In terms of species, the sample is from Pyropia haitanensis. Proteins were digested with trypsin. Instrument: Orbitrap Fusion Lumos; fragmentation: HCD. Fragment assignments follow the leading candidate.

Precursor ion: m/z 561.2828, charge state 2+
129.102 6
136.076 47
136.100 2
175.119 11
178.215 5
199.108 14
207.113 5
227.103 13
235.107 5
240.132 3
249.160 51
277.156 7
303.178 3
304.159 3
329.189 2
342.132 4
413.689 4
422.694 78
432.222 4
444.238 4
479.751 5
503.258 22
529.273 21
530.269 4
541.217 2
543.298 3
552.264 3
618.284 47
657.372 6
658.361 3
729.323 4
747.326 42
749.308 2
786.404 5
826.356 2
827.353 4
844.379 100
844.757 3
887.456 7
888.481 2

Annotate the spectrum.
m/z 175.119: y1 +R
m/z 303.178: y3 +GA
m/z 432.222: y4 +E
m/z 529.273: y5 +P
m/z 657.372: y6 +K
m/z 329.189: y6++
m/z 786.404: y7 +E
m/z 887.456: y8 +T
m/z 444.238: y8++
m/z 479.751: y9++ +A
m/z 235.107: b2 +YA
m/z 207.113: a2
m/z 136.076: imm. Y

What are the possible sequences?
YATEKPEGAR
Confidence: confident, 99%

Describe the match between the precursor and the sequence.
Error -0.2 ppm vs. calculated m/z 561.2829.

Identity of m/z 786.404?
Ion y7 is the peak at m/z 786.404: the last 7 residues (EKPEGAR), charge 1+.

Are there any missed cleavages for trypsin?
No.